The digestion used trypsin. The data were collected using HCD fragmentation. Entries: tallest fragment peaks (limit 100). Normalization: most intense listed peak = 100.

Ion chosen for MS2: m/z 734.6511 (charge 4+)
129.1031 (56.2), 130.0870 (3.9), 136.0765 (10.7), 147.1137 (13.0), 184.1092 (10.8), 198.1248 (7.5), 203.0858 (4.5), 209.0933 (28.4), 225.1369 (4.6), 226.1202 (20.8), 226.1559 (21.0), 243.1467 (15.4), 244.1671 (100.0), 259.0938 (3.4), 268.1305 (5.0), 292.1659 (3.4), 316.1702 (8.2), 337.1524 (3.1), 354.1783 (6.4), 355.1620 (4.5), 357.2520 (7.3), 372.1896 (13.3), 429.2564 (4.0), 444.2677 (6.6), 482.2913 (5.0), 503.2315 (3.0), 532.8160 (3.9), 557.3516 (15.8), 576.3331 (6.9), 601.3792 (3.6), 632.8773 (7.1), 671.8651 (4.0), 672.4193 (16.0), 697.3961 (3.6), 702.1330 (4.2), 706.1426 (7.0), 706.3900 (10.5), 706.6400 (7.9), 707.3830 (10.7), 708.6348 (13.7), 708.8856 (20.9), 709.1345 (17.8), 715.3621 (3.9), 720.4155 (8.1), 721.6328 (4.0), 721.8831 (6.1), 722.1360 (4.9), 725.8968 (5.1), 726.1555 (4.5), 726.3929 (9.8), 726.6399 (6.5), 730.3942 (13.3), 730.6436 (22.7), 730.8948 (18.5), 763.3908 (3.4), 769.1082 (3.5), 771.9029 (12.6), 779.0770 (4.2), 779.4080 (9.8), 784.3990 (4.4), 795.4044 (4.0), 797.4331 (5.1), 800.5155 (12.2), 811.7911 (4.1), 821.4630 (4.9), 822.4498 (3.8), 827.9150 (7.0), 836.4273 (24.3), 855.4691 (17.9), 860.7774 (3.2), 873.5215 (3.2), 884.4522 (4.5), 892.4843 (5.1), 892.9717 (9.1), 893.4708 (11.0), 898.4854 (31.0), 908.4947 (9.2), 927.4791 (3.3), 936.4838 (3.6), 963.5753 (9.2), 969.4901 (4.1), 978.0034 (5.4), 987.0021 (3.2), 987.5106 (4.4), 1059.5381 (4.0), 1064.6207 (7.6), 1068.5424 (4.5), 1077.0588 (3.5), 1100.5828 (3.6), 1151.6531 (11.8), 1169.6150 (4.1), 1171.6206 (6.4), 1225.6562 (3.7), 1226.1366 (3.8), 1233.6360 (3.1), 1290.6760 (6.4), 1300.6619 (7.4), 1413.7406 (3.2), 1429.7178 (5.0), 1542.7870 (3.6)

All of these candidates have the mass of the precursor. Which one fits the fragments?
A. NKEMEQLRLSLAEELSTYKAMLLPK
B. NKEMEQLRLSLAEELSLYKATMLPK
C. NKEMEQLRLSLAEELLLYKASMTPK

The answer is A.

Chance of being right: 99%
Matched peaks:
* 244.1671 = y2
* 129.1031 = y1-H2O
* 898.4854 = y23 3+
* 836.4273 = b14 2+
* 730.6436 = prec-NH3 4+ iso1
* 226.1559 = y2-H2O
* 226.1202 = b2-NH3
* 730.8948 = prec-NH3 4+ iso2
* 855.4691 = y22 3+
* 672.4193 = y6
* 243.1467 = b2
* 372.1896 = b3
* 730.3942 = prec-NH3 4+
* 147.1137 = y1
* 771.9029 = b13 2+
* 800.5155 = y7
* 1151.6531 = y10
* 893.4708 = b15 2+ iso1
* 136.0765 = Imm-Y
* 707.3830 = b12 2+
* 706.3900 = y24 4+ iso1
* 779.4080 = b20 3+ iso1
* 963.5753 = y8
* 892.9717 = b15 2+
* 316.1702 = AML internal
* 706.6400 = y24 4+ iso2
* 1064.6207 = y9
* 357.2520 = y3
* 632.8773 = y11 2+
* 706.1426 = y24 4+
* 827.9150 = b14-NH3 2+
* 576.3331 = y10 2+
* 444.2677 = KAML internal
* 354.1783 = b3-H2O
* 978.0034 = b17-H2O 2+
* 797.4331 = y14 2+
* 482.2913 = y8 2+
* 225.1369 = b2-H2O
* 203.0858 = AM internal
* 1068.5424 = b18 2+
* 884.4522 = b15-NH3 2+
* 355.1620 = b3-NH3
* 987.5106 = b17 2+ iso1
* 779.0770 = b20 3+
* 811.7911 = y21 3+
* 1059.5381 = b18-H2O 2+
* 429.2564 = AMLL internal
* 671.8651 = b11 2+
* 532.8160 = y9 2+
* 130.0870 = y1-NH3
* 1542.7870 = b13
* 601.3792 = y5
* 936.4838 = b16 2+
* 697.3961 = y12 2+
* 292.1659 = YK internal
* 763.3908 = b13-NH3 2+
* 259.0938 = EE internal
* 927.4791 = b16-H2O 2+
* 987.0021 = b17 2+
* 1413.7406 = b12
* 1233.6360 = b21 2+
* 503.2315 = b4